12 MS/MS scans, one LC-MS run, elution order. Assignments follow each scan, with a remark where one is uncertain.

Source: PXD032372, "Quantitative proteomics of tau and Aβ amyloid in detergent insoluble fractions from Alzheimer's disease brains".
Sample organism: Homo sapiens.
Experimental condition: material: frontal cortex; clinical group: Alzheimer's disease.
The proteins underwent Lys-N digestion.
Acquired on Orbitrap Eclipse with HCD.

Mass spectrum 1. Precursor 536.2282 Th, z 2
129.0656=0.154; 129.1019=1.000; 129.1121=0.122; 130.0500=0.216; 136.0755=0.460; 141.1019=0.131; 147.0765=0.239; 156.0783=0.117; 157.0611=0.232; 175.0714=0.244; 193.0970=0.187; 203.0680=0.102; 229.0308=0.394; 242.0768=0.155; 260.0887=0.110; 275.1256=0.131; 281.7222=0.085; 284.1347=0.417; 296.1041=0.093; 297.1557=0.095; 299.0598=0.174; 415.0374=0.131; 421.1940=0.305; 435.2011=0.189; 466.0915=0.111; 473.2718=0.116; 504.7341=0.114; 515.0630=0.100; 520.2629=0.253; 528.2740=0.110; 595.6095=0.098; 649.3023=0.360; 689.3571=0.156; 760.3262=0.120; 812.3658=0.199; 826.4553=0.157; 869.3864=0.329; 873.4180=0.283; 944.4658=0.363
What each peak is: 129.0656 (y1-H2O), 130.0500 (y1-NH3), 136.0755 (Y immonium), 147.0765 (y1), 175.0714 (a2), 203.0680 (b2), 242.0768 (b3-H2O), 260.0887 (b3), 275.1256 (int HH), 284.1347 (y2), 421.1940 (y3), 435.2011 (y7++), 520.2629 (y4), 649.3023 (y5), 812.3658 (y6), 869.3864 (y7)
Likeliest peptide: DSGYEVHHQ 99%
Chemical formula: C45H62N14O17 | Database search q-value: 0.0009 | Neutral mass: 1070.442 Da

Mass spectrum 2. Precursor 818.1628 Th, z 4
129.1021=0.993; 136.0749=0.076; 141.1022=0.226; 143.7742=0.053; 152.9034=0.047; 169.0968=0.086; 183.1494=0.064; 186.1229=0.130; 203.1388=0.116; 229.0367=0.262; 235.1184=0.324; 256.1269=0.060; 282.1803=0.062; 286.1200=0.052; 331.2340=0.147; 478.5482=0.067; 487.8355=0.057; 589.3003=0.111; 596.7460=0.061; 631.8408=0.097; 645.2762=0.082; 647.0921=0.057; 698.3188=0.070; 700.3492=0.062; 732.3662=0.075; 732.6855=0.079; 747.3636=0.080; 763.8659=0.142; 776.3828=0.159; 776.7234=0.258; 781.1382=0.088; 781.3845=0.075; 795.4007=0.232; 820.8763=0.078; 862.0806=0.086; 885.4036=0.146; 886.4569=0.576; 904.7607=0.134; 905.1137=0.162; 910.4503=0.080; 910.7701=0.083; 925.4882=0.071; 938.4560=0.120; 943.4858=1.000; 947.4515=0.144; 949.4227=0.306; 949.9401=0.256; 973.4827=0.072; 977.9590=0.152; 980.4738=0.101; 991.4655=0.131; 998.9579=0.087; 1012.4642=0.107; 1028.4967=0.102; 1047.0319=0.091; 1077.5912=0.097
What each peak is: no ion series assigned
Likeliest peptide: unidentified
Neutral mass: 3268.622 Da

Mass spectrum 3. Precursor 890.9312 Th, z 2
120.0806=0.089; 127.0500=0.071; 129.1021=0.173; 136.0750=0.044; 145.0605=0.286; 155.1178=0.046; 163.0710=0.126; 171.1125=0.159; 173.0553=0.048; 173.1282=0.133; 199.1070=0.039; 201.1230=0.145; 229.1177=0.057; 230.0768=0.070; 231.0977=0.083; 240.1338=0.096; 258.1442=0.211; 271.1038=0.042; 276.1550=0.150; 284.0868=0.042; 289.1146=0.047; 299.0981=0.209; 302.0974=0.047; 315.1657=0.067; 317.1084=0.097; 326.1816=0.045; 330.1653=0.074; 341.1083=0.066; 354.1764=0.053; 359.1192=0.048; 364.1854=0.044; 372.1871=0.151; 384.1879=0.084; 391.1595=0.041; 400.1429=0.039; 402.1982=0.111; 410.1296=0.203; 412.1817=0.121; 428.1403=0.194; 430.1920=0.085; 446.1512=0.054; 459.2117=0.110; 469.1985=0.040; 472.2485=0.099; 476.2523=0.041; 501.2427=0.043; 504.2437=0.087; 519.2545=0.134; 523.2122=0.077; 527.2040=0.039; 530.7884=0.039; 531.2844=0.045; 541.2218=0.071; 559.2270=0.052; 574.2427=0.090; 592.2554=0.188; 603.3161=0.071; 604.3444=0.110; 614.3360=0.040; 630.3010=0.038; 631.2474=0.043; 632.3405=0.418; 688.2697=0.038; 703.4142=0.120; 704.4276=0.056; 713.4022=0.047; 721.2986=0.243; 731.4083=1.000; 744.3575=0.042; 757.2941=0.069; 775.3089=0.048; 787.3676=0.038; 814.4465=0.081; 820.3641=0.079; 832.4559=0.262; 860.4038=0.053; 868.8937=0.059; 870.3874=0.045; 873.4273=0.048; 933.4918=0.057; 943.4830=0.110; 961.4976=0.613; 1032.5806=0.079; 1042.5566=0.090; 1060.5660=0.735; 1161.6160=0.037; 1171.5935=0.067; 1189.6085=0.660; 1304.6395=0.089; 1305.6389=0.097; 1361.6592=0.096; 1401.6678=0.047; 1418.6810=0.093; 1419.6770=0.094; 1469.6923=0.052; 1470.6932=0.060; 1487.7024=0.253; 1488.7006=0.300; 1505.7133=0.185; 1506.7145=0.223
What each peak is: 120.0806 (F immonium), 145.0605 (y2-H2O), 163.0710 (y2), 171.1125 (int LG), 173.0553 (int N[Deamidated]G), 173.1282 (int VT-CO), 201.1230 (int VT), 229.1177 (int EV), 230.0768 (int N[Deamidated]GG), 231.0977 (int TE), 240.1338 (b3-NH3), 258.1442 (y3-H2O), 276.1550 (y3), 284.0868 (int EN[Deamidated]G-H2O), 302.0974 (int EN[Deamidated]G), 315.1657 (int GGSL), 317.1084 (int N[Deamidated]GGS), 330.1653 (int VTE), 354.1764 (b4-H2O), 359.1192 (int EN[Deamidated]GG), 372.1871 (b4), 391.1595 (int GADF), 402.1982 (y5-H2O), 459.2117 (int TEVE), 472.2485 (b9-H2O++), 501.2427 (b5-H2O), 519.2545 (b5), 530.7884 (b10++), 574.2427 (y7-H2O), 592.2554 (y7), 604.3444 (a6), 632.3405 (b6), 703.4142 (a7), 713.4022 (b7-H2O), 721.2986 (y8), 731.4083 (b7), 744.3575 (b15-H2O++), 814.4465 (b8-H2O), 820.3641 (y9), 832.4559 (b8), 943.4830 (b9-H2O), 961.4976 (b9), 1042.5566 (b10-H2O), 1060.5660 (b10), 1161.6160 (a11), 1171.5935 (b11-H2O), 1189.6085 (b11), 1304.6395 (b12), 1305.6389 (b12 13C), 1361.6592 (b13), 1418.6810 (b14), 1419.6770 (b14 13C), 1487.7024 (b15-H2O), 1488.7006 (b15-H2O 13C), 1505.7133 (b15), 1506.7145 (b15 13C)
Likeliest peptide: KGADFLVTEVEN[Deamidated]GGSLGS 99%
Chemical formula: C76H121N19O30 | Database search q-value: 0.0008 | Neutral mass: 1779.848 Da

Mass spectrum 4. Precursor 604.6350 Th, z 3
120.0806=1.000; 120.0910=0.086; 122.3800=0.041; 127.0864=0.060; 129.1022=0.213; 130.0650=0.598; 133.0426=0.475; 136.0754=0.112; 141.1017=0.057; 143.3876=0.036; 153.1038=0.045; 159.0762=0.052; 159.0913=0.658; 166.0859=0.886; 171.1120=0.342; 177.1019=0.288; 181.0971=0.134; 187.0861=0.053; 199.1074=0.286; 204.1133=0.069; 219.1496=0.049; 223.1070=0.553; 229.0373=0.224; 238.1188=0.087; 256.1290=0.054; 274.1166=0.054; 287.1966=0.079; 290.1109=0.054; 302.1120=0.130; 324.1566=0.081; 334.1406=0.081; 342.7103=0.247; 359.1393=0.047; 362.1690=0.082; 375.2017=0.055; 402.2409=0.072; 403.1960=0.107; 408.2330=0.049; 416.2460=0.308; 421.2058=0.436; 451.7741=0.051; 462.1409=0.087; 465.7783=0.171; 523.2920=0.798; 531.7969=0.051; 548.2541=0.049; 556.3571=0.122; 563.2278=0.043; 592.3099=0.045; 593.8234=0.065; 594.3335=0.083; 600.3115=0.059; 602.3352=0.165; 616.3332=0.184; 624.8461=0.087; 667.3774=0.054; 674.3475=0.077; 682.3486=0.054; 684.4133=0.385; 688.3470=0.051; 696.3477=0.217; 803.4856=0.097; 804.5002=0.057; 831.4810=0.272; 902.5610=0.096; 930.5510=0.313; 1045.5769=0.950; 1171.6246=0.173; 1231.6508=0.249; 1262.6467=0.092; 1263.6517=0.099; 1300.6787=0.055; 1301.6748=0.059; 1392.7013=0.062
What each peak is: 120.0806 (F immonium), 133.0426 (C(cam) immonium), 159.0762 (int TG), 159.0913 (W immonium), 166.0859 (y1), 171.1120 (int PT-CO), 181.0971 (int PT-H2O), 199.1074 (int PT), 223.1070 (y2), 238.1188 (int PTG-H2O), 256.1290 (int PTG), 274.1166 (int DW-CO), 302.1120 (int DW), 324.1566 (y3), 342.7103 (b5++), 359.1393 (int C[Carbamidomethyl]PT), 362.1690 (int FVD), 375.2017 (int QFV), 403.1960 (y4-H2O), 416.2460 (b6++), 421.2058 (y4), 462.1409 (int DWC[Carbamidomethyl]), 465.7783 (b7++), 523.2920 (b8++), 556.3571 (b4), 563.2278 (y5-H2O), 616.3332 (b9++), 684.4133 (b5), 696.3477 (b10++), 803.4856 (a6), 831.4810 (b6), 902.5610 (a7), 930.5510 (b7), 1045.5769 (b8), 1231.6508 (b9)
Likeliest peptide: [Carbamidomethyl]-KRTIQFVDWC[Carbamidomethyl]PTGF 25% / K[Carbamidomethyl]RTIQFVDWC[Carbamidomethyl]PTGF 10% / anything else 65%
The fragments leave the site open.
Neutral mass: 1810.883 Da

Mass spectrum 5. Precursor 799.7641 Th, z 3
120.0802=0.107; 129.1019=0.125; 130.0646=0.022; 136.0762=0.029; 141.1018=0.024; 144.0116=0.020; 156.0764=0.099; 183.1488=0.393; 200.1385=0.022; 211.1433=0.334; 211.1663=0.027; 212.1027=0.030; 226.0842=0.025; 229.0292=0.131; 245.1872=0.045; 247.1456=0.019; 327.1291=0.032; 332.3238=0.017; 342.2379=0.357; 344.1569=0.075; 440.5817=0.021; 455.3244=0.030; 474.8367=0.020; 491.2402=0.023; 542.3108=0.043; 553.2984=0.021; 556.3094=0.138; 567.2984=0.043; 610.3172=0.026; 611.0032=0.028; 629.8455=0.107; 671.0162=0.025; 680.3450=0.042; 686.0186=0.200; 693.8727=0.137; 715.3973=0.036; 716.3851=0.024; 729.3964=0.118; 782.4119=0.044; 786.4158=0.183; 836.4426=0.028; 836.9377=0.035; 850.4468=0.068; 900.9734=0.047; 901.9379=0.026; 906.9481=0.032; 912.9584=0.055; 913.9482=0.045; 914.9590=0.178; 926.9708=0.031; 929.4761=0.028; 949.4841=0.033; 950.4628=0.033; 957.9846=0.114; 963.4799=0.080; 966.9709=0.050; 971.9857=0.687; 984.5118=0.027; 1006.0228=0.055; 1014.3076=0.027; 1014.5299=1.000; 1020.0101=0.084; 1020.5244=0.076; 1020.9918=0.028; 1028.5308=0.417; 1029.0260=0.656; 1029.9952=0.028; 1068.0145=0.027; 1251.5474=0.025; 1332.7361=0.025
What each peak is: 120.0802 (F immonium), 183.1488 (int LP-CO), 211.1433 (int LP), 245.1872 (y2), 247.1456 (int VF), 342.2379 (y3), 455.3244 (y4), 556.3094 (b10++), 629.8455 (b11++), 693.8727 (b12++), 729.3964 (b13++), 786.4158 (b14++), 850.4468 (b15++), 914.9590 (b16++), 963.4799 (b17-NH3++), 971.9857 (b17++), 1020.0101 (b18-NH3++), 1020.5244 (y18-NH3++), 1028.5308 (b18++), 1029.0260 (y18++)
Likeliest peptide: RIAGLC[Carbamidomethyl]NRAVFQANQENLPIL 99%
Chemical formula: C104H173N33O30S | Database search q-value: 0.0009 | Neutral mass: 2396.270 Da

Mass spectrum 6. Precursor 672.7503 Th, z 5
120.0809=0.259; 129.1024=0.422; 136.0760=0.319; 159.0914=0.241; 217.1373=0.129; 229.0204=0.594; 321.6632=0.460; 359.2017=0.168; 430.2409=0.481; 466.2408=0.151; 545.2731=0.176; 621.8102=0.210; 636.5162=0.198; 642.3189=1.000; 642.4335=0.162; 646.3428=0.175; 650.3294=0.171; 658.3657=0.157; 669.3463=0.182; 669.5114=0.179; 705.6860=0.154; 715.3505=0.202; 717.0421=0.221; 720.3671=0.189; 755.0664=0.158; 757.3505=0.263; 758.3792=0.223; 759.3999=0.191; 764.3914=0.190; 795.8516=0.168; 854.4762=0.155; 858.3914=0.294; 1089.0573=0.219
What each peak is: no ion series assigned
Likeliest peptide: unassigned
Neutral mass: 3358.715 Da

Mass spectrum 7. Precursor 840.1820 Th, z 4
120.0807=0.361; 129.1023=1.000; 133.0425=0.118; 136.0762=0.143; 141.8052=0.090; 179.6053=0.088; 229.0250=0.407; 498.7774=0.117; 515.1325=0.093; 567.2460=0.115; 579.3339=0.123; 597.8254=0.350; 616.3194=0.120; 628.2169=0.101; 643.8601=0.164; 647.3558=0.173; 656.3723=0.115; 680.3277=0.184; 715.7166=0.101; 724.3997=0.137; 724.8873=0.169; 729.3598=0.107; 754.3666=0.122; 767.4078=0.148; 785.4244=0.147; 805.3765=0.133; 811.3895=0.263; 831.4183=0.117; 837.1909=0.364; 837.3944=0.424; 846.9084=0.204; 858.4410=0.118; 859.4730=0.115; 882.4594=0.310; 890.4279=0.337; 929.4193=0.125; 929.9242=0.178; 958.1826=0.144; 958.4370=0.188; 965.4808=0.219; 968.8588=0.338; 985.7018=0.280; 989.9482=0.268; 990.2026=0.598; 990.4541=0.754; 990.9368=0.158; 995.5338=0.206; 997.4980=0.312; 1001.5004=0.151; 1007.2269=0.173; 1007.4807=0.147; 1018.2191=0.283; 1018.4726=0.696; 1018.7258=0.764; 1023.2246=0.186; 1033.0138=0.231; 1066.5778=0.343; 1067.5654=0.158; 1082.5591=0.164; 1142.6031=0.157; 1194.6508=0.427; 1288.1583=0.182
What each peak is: 129.1023 (y1-H2O), 567.2460 (y5), 597.8254 (b11++), 647.3558 (b12++), 680.3277 (y6), 724.3997 (b14-H2O++), 724.8873 (b14-NH3++), 754.3666 (y14++), 811.3895 (y15++), 846.9084 (y16++), 882.4594 (b8), 890.4279 (y17++), 995.5338 (b9), 997.4980 (y19++), 1033.0138 (y20++), 1066.5778 (b10), 1067.5654 (b21-NH3++), 1082.5591 (y21++), 1194.6508 (b11)
Likeliest peptide: KPVTTPEEIAQVATISANGDKEIGN[Deamidated]IISDAM[Oxidation]K 45% / KPVTTPEEIAQVATISAN[Deamidated]GDKEIGNIISDAM[Oxidation]K 35% / anything else 20%
The fragments leave the site open.
Neutral mass: 3356.699 Da

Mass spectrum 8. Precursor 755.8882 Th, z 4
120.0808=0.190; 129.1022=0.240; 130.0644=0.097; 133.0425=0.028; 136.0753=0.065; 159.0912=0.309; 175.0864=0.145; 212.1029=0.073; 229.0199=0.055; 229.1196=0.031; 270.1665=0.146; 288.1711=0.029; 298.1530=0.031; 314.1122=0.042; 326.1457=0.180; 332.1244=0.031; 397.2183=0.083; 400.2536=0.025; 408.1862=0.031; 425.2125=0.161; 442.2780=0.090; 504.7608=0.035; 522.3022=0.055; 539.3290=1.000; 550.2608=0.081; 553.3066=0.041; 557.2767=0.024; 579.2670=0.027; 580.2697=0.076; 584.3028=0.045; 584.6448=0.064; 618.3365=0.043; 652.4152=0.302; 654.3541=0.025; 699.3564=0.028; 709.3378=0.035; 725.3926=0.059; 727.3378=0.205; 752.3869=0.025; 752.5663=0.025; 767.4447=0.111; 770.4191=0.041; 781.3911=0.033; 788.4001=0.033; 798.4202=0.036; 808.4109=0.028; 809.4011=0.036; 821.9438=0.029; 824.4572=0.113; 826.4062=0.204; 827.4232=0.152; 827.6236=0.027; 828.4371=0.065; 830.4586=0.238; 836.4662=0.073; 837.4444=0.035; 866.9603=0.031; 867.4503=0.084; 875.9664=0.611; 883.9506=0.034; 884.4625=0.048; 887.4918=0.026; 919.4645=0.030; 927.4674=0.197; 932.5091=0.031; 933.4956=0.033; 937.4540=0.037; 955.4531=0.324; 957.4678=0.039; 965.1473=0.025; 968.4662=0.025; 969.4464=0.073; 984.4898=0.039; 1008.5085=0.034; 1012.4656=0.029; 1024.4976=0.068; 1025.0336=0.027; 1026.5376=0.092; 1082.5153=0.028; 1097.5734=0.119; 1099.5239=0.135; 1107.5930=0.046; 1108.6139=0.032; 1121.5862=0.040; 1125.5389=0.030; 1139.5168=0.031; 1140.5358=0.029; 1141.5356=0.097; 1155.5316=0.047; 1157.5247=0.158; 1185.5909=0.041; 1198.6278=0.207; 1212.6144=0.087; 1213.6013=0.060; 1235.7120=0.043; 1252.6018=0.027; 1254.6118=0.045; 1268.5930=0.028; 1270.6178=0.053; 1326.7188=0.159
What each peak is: 120.0808 (F immonium), 133.0425 (C(cam) immonium), 136.0753 (Y immonium), 159.0912 (W immonium), 212.1029 (int PN), 229.1196 (int VE), 270.1665 (y5++), 314.1122 (int EW[Oxidation]-H2O), 326.1457 (int PNN), 332.1244 (int EW[Oxidation]), 400.2536 (int VKTA), 425.2125 (int PNNV), 442.2780 (y4), 504.7608 (y9-H2O++), 522.3022 (y5-NH3), 539.3290 (y5), 553.3066 (int PNNVK), 579.2670 (b9++), 580.2697 (b5), 584.3028 (y16+++), 652.4152 (y6), 654.3541 (int PNNVKT), 709.3378 (b6-H2O), 727.3378 (b6), 767.4447 (y7), 770.4191 (y14++), 808.4109 (b7-H2O), 826.4062 (b7), 866.9603 (y16-H2O++), 867.4503 (y16-NH3++), 875.9664 (y16++), 927.4674 (y8), 932.5091 (y17++), 937.4540 (b8-H2O), 955.4531 (b8), 1025.0336 (y18-NH3++), 1026.5376 (y9), 1097.5734 (y10), 1139.5168 (b9-H2O), 1157.5247 (b9), 1198.6278 (y11), 1212.6144 (y21-NH3++), 1252.6018 (b10-H2O), 1270.6178 (b10), 1326.7188 (y12)
Likeliest peptide: KNSSYFVEW[Oxidation]IPNNVKTAVC[Carbamidomethyl]DIPPRGL 90%
Chemical formula: C136H210N36O40S | Neutral mass: 3019.524 Da

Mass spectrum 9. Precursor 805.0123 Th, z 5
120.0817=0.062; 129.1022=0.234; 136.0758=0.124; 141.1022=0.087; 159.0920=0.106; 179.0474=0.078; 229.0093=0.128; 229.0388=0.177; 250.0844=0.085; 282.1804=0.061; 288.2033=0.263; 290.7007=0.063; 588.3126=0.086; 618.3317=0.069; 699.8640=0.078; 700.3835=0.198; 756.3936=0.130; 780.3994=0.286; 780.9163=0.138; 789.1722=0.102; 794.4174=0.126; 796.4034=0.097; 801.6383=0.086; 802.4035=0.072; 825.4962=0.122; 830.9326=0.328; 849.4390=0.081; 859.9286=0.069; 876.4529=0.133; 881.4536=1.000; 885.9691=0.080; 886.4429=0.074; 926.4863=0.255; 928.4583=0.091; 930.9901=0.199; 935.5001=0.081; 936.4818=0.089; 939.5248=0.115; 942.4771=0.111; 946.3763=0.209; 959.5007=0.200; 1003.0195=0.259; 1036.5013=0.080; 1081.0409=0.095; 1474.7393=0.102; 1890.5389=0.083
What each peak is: 120.0817 (F immonium), 136.0758 (Y immonium), 288.2033 (y2), 588.3126 (y5), 699.8640 (b12++), 700.3835 (y12++), 756.3936 (b13++), 780.3994 (y13++), 830.9326 (y14++), 849.4390 (b15++), 876.4529 (b16-NH3++), 881.4536 (y15++), 926.4863 (b17-H2O++), 930.9901 (y16++), 935.5001 (b17++), 959.5007 (y17++), 1003.0195 (y18++), 1081.0409 (b20++)
Likeliest peptide: KLTTPTYGDLNH[Carbamidomethyl]LVSATM[Oxidation]SGVTTC[Carbamidomethyl]LRFPGQLNADLR 15% / [Carbamidomethyl]-KLTTPTYGDLNHLVSATM[Oxidation]SGVTTC[Carbamidomethyl]LRFPGQLNADLR 10% / KLTTPTYGD[Carbamidomethyl]LNHLVSATM[Oxidation]SGVTTC[Carbamidomethyl]LRFPGQLNADLR 10% / anything else 65%
The fragments leave the site open.
Neutral mass: 4020.025 Da

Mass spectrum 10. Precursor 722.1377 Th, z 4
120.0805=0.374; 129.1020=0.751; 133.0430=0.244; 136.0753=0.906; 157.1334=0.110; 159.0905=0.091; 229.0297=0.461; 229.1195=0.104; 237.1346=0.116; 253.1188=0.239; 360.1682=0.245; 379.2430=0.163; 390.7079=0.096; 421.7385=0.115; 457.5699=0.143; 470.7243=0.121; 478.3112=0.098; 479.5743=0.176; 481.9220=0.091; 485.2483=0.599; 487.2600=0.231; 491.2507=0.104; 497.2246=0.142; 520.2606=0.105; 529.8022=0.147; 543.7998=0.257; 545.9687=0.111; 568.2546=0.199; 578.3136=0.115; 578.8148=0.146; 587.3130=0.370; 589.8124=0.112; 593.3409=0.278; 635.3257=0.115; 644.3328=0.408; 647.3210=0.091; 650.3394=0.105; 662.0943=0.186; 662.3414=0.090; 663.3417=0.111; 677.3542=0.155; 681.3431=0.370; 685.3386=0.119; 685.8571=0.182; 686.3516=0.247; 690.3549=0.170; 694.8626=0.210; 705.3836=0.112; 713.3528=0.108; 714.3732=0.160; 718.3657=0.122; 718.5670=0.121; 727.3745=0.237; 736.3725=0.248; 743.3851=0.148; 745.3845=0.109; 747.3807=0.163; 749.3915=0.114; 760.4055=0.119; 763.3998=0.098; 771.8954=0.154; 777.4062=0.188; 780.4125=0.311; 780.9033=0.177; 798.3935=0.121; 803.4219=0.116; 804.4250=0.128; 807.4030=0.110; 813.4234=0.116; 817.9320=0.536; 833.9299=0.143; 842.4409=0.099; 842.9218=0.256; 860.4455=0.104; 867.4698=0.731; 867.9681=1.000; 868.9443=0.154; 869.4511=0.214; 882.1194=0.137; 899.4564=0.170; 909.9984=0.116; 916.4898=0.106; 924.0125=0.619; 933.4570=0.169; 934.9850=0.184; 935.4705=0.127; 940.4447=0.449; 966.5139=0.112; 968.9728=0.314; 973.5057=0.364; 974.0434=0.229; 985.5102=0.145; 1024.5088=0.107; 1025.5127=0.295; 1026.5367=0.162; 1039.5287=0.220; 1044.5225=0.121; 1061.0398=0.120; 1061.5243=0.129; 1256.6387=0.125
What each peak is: 120.0805 (F immonium), 133.0430 (C(cam) immonium), 360.1682 (y3), 379.2430 (b3), 390.7079 (y7++), 470.7243 (y8++), 478.3112 (b4), 497.2246 (y4), 520.2606 (y9++), 568.2546 (y5), 593.3409 (b5), 681.3431 (y6), 780.4125 (y7), 803.4219 (y21+++), 817.9320 (b14++), 867.4698 (b15++), 867.9681 (b15++ 13C), 882.1194 (y23+++), 924.0125 (b16++), 940.4447 (y8), 1039.5287 (y9)
Likeliest peptide: KLHVDPENFRLLGN[Deamidated]VLVC[Carbamidomethyl]VLAHHFG 55% / KLHVDPEN[Deamidated]FRLLGNVLVC[Carbamidomethyl]VLAHHFG 35%
The fragments leave the site open.
Neutral mass: 2884.522 Da

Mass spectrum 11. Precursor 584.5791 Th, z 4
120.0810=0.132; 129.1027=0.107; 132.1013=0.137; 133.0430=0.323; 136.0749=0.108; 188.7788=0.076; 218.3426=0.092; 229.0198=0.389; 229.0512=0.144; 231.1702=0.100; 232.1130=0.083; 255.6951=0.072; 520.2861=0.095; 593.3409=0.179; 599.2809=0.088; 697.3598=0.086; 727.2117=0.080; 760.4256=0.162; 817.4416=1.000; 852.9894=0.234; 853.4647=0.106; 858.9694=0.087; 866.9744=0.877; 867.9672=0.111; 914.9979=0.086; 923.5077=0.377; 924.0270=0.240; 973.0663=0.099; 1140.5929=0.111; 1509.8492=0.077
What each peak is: 120.0810 (F immonium), 132.1013 (y1), 133.0430 (C(cam) immonium), 231.1702 (y2), 593.3409 (b5), 760.4256 (b13++), 817.4416 (b14++), 866.9744 (b15++), 914.9979 (b16-NH3++), 923.5077 (b16++), 973.0663 (b17++)
Likeliest peptide: KLHVDPENFRLLGNVLVC[Carbamidomethyl]VL 90%
Chemical formula: C106H175N29O28S | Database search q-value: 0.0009 | Neutral mass: 2334.287 Da

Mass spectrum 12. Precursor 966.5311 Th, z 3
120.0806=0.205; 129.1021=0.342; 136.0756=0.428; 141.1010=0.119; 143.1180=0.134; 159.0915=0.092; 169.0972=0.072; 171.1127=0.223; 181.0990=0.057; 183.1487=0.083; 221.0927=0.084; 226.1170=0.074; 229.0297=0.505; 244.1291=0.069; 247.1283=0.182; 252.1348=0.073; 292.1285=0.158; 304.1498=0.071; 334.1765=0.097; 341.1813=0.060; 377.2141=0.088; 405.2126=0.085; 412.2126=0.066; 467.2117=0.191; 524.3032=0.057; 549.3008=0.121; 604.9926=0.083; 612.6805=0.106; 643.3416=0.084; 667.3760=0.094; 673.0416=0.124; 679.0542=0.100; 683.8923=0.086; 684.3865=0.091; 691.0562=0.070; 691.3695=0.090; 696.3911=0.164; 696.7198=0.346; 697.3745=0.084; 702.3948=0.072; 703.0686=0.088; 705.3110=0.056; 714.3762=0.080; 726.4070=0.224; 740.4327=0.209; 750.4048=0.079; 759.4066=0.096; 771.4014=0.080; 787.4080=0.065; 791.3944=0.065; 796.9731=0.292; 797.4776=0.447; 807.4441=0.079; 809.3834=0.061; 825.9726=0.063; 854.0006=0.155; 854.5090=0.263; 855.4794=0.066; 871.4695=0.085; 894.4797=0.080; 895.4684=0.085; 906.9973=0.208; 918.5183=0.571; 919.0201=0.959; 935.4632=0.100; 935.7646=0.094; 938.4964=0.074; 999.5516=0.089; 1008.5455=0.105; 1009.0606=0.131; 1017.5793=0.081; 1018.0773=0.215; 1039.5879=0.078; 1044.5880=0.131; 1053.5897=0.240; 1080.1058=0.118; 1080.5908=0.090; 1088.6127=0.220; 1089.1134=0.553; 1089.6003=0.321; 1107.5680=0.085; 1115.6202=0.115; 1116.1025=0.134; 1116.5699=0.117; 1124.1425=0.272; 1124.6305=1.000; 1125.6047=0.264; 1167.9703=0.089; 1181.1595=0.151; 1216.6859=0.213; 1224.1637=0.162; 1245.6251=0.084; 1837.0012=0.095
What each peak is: 136.0756 (Y immonium), 226.1170 (int TAA-H2O), 244.1291 (int TAA), 247.1283 (y2), 292.1285 (int AYG), 304.1498 (y3), 334.1765 (int YGL), 341.1813 (int PTAA), 405.2126 (int IAYG), 467.2117 (y4), 549.3008 (b11++), 643.3416 (b6), 683.8923 (b13++), 714.3762 (b7), 740.4327 (b14++), 771.4014 (b8), 796.9731 (b15++), 797.4776 (b15++ 13C), 854.0006 (b16++), 854.5090 (b16++ 13C), 918.5183 (b17++), 919.0201 (b17++ 13C), 1009.0606 (b19-NH3++), 1017.5793 (b19++), 1044.5880 (b20-NH3++), 1080.1058 (b21-NH3++), 1088.6127 (b21++), 1089.1134 (b21++ 13C), 1115.6202 (b22-NH3++)
Likeliest peptide: KD[Carbamidomethyl]AGTIAGLNVLRIINEPTAAAIAYGLD 30% / [Carbamidomethyl]-KDAGTIAGLNVLRIINEPTAAAIAYGLD 20% / K[Carbamidomethyl]DAGTIAGLNVLRIINEPTAAAIAYGLD 5% / anything else 45%
The fragments leave the site open.
Neutral mass: 2896.571 Da